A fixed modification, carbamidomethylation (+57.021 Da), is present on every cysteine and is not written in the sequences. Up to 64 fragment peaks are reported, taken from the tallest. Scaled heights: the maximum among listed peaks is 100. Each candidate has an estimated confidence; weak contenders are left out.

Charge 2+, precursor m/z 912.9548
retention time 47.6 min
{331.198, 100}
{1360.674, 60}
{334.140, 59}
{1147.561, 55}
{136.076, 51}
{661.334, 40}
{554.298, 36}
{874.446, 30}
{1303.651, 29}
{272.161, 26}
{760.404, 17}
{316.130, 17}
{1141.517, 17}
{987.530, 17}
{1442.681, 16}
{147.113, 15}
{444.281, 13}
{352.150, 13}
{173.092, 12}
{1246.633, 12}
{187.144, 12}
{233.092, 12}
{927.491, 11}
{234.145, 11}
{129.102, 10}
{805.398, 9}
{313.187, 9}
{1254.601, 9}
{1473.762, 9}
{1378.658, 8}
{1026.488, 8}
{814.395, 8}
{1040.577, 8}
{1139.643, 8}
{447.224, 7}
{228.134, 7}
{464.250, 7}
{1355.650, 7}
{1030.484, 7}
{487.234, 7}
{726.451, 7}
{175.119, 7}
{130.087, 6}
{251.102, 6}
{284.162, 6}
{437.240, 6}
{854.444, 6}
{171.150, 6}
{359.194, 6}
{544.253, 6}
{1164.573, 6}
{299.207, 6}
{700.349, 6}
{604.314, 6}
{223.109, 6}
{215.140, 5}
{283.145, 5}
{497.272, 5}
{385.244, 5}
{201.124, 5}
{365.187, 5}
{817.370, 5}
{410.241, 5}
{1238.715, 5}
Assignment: YSTLGGVCLNVGCIPSK (prob. 0.99)
Mods: only the fixed ones | Formula: C78H129N21O25S2 | Matched intensity: 70% | Backbone bonds with an ion: 15 of 16 | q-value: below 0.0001 | Species: Cupriavidus necator | Precursor neutral mass: 1823.895 Da | Order not fixed by the main ion series: Y1-S2
Matched peaks:
  147.113 y1
  234.145 y2
  331.198 y3
  444.281 y4
  604.314 y5
  661.334 y6
  760.404 y7
  874.446 y8
  987.530 y9
  1147.561 y10
  1246.633 y11
  1303.651 y12
  1360.674 y13
  1473.762 y14
  251.102 b2
  352.150 b3
  1164.573 b11
  129.102 y1-H2O
  130.087 y1-NH3
  313.187 y3-H2O
  233.092 b2-H2O
  334.140 b3-H2O
  447.224 b4-H2O
  223.109 a2
  187.144 internal-TL-CO
  215.140 internal-TL
  228.134 internal-LN
  272.161 internal-TLG
  359.194 internal-STLG
  487.234 internal-VCLN
  136.076 imm Y

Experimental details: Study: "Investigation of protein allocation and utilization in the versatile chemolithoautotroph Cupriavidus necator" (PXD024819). Sample from Cupriavidus necator H16. The sample: strain: H16 (DSM 428); genome: GCA_000009285.2; material: whole cells; setting: chemostat steady state; medium: minimal medium, ammonium limitation (fructose carbon source); dilution rate: 0.25 per hour. The digest was prepared with trypsin. The measurements used Q Exactive HF as the mass spectrometer and HCD for fragmentation.